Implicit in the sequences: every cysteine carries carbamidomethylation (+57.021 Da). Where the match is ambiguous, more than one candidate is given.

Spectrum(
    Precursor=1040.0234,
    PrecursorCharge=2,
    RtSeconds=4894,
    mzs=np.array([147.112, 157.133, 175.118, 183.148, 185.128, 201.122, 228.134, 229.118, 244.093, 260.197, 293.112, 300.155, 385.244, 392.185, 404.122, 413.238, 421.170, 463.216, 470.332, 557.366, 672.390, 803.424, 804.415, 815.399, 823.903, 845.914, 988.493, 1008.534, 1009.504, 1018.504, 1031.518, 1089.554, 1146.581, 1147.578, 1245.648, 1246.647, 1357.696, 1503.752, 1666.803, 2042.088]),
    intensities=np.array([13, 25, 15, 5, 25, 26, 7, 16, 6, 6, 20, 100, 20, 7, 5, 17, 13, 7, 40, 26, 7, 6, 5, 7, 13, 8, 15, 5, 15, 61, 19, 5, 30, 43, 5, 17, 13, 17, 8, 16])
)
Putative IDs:
1) AIDIYEQ(deam)VGTNAMDSPLLK, probability 55%
2) AIDIYEQVGTNAMDSPLLK at M+1, probability 30%
The extra dalton could be deamidation or an isotope peak.
Species: Homo sapiens | Observed mass: 2078.032 Da
Interpreted peaks, taking the likeliest candidate: 147.112 = y1; 157.133 = a2; 185.128 = b2; 201.122 = int(ID-CO); 229.118 = int(ID); 260.197 = y2; 293.112 = int(YE); 300.155 = b3; 385.244 = a4; 413.238 = b4; 470.332 = y4; 557.366 = y5; 672.390 = y6; 803.424 = y7; 1089.554 = y10; 1146.581 = y11; 1147.578 = y11 13C; 1245.648 = y12; 1666.803 = y15

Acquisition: Species of origin: Homo sapiens. Experimental condition: clinical group: rheumatoid arthritis; material: CD56+ NK cells; treatment: tocilizumab; time: 4 months; method: LC-MS/MS Q Exactive. Proteins were proteolysed with trypsin. Fragmented by HCD.